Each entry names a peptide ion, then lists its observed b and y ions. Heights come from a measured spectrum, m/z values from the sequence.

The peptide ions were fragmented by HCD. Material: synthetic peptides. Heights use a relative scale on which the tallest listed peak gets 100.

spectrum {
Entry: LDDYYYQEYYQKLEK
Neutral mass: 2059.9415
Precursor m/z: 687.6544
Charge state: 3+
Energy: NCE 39
m/e       I(rel) %  ion
147.113   56        y1
229.118   91        b2
276.155   48        y2
344.145   100       b3
389.239   62        y3
404.732   3         y6++
486.263   4         y7++
507.209   9         b4
517.334   88        y4
614.814   3         y9++
645.393   34        y5
670.272   5         b5
808.456   52        y6
971.520   38        y7
1100.562  40        y8
1228.621  20        y9
1391.684  15        y10
1554.747  3         y11
}

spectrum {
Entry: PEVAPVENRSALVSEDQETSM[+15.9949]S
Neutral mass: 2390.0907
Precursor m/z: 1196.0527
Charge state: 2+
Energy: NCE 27
m/e       I(rel) %  ion
227.103   35        b2
253.085   24        y2
326.171   58        b3
340.117   26        y3
397.208   76        b4
441.165   34        y4
494.261   5         b5
570.208   15        y5
593.329   13        b6
698.266   30        y6
722.372   17        b7
813.293   19        y7
836.415   4         b8
847.423   9         b16++
911.453   9         b17++
942.336   9         y8
975.974   42        b18++
992.516   18        b9
997.952   65        y18++
1026.498  43        b19++
1029.368  72        y9
1033.471  43        y19++
1070.014  21        b20++
1079.548  13        b10
1083.005  9         y20++
1128.436  23        y10
1143.531  30        b21++
1150.585  26        b11
1241.520  11        y11
1263.669  34        b12
1362.738  100       b13
1449.770  10        b14
1578.812  10        b15
1669.733  3         y15
1693.839  9         b16
1994.897  4         y18
}

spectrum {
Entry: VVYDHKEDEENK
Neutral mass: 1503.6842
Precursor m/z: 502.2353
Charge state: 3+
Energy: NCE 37
m/e       I(rel) %  ion
147.113   32        y1
199.144   36        b2
261.156   66        y2
390.198   11        y3
446.206   5         y7++
514.736   100       y8++
519.241   22        y4
572.249   25        y9++
622.775   1         b10++
634.268   17        y5
653.781   54        y10++
703.315   23        y11++
763.310   41        y6
891.405   41        y7
1028.464  11        y8
1143.491  9         y9
1306.555  1         y10
}

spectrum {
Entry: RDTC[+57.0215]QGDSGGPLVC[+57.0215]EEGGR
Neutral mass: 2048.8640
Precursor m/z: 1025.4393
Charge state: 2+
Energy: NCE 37
m/e       I(rel) %  ion
175.119   39        y1
272.135   28        b2
289.162   49        y3
418.204   27        y4
547.247   13        y5
566.228   11        b11++
661.272   11        b5
707.278   23        y6
833.321   88        b7
1034.396  39        b10
1130.526  15        y11
1217.558  100       y12
1244.532  18        b12
1343.601  11        b13
1389.606  16        y14
1632.674  13        b15
1677.696  14        y16
1778.743  12        y17
1893.770  9         y18
}

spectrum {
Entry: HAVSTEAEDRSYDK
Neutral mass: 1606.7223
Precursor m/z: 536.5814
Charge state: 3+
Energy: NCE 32
m/e       I(rel) %  ion
147.113   32        y1
209.103   100       b2
262.140   16        y2
308.172   20        b3
313.151   1         b6++
334.672   14        y5++
348.669   1         b7++
392.185   17        y6++
395.204   7         b4
425.203   3         y3
456.707   3         y7++
492.225   22        y8++
496.251   8         b5
512.235   4         y4
548.755   5         b10++
556.746   6         y9++
592.271   6         b11++
607.270   21        y10++
625.294   21        b6
650.786   54        y11++
668.336   9         y5
673.802   8         b12++
696.331   7         b7
700.320   68        y12++
731.316   47        b13++
735.839   61        y13++
783.363   11        y6
825.374   4         b8
912.406   15        y7
940.401   4         b9
983.443   21        y8
1112.485  8         y9
1213.533  6         y10
1300.565  8         y11
}

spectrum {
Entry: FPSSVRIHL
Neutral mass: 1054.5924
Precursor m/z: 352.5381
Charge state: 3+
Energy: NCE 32
m/e       I(rel) %  ion
132.102   9         y1
245.128   1         b2
269.161   24        y2
319.211   1         y5++
362.727   6         y6++
382.245   5         y3
406.243   24        y7++
454.769   7         y8++
538.346   8         y4
637.414   12        y5
674.362   2         b6
724.446   39        y6
811.478   100       y7
}

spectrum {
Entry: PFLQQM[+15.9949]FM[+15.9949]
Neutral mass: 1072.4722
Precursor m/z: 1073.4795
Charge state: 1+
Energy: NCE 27
m/e       I(rel) %  ion
166.053   15        y1
245.128   34        b2
313.122   50        y2
358.213   41        b3
460.157   36        y3
486.271   80        b4
588.216   42        y4
614.330   100       b5
716.274   20        y5
761.365   62        b6
829.358   28        y6
908.433   53        b7
976.427   6         y7
}

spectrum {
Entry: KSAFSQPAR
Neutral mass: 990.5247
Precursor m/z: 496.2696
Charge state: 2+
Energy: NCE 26
m/e       I(rel) %  ion
175.119   8         y1
216.134   5         b2
343.209   8         y3
558.299   25        y5
649.330   4         b6
705.368   26        y6
776.405   52        y7
863.437   100       y8
}

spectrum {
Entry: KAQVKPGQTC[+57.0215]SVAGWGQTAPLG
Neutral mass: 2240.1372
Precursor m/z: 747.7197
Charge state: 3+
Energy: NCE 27
m/e       I(rel) %  ion
189.123   7         y2
286.176   100       y3
357.213   7         y4
427.266   6         b4
555.361   2         b5
642.840   4         b12++
678.359   7         b13++
706.869   9         b14++
799.909   14        b15++
828.420   8         b16++
892.449   8         b17++
942.973   9         b18++
978.491   55        b19++
1057.028  3         y21++
}